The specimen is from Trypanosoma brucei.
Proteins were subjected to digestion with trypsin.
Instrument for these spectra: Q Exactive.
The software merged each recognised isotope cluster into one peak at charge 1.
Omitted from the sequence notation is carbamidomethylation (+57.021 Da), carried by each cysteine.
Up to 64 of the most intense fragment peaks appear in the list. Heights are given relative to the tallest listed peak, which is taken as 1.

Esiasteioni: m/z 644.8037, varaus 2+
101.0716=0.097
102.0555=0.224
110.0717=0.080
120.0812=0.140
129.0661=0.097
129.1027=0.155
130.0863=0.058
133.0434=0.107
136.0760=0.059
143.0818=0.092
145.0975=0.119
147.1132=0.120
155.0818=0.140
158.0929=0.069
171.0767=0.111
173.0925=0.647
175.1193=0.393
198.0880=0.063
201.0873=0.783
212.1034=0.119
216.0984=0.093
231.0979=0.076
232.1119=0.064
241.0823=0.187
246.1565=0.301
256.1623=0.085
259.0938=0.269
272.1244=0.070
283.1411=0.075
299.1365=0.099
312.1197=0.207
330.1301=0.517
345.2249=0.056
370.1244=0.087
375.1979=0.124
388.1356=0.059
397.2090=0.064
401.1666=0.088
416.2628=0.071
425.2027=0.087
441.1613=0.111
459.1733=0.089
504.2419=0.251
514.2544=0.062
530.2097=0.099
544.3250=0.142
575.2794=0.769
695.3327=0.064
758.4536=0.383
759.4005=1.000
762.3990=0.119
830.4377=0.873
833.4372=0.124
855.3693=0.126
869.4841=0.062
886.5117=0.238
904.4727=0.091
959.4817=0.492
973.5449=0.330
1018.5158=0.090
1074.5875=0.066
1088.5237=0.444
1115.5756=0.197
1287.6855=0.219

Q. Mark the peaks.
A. 102.06 is immonium E, 143.08 is internal AA, 158.09 is y1-NH3, 173.09 is a2, 175.12 is y1, 201.09 is b2, 231.10 is internal EE-CO, 241.08 is internal EE-H2O, 246.16 is y2, 259.09 is internal EE, 272.12 is internal AAE, 312.12 is b3-H2O, 330.13 is b3, 370.12 is internal EEE-H2O, 375.20 is y3, 388.14 is internal EEE, 401.17 is internal AAEE, 441.16 is b4-H2O, 459.17 is b4, 504.24 is y4, 530.21 is b5, 575.28 is y5, 759.40 is y7, 830.44 is y8, 959.48 is y9, 1088.52 is y10

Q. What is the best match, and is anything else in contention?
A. AEEEALAAEEAR [0.99]

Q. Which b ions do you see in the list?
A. b2, b3, b4 and b5.

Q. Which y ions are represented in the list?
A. y1, y2, y3, y4, y5, y7, y8, y9 and y10.